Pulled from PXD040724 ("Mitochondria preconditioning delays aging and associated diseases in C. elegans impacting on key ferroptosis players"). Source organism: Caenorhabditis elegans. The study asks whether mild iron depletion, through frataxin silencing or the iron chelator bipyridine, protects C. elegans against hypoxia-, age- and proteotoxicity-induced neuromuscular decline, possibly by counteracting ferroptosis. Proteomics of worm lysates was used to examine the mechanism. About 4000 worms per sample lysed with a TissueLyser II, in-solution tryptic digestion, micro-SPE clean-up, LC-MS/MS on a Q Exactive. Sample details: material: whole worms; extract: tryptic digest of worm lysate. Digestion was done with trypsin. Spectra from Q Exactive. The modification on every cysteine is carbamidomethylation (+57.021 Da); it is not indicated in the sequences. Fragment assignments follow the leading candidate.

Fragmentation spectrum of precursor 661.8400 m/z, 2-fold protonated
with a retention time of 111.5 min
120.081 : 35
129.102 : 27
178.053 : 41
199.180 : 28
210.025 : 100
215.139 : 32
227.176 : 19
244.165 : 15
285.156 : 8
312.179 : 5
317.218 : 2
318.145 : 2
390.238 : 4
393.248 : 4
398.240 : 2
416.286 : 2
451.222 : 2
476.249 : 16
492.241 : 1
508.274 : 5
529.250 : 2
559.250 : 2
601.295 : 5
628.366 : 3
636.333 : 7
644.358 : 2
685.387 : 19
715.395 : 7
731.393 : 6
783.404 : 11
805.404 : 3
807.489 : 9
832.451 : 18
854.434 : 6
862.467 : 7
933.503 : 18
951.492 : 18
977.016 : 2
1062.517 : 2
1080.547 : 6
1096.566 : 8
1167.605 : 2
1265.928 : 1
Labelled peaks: {"393.248": "y3 +FVK", "508.274": "y4 +D", "636.333": "y5 +Q", "783.404": "y6 +F", "854.434": "y7 +A", "951.492": "y8 +P", "476.249": "y8++", "129.102": "y1-H2O", "1062.517": "y9-H2O", "451.222": "b4-H2O", "215.139": "a2", "559.250": "int PAFQD", "120.081": "F immonium"}
Match: EIEPAFQDFVK (good, 90%)
Modified residues: none | Elemental formula: C62H91N13O19 | Mass error: +7.6 ppm | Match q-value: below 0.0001 | Precursor neutral mass: 1321.665 Da | Order not fixed by the main ion series: E1-E3, F9-K11
Likely also present: GVSFTFGPDVVAK, 2+, precursor 662.35. Ions: y3 317.218, y4 416.286, b5 492.241, y6 628.366, y7 685.387, y8 832.451, y9 933.503, y11 1167.605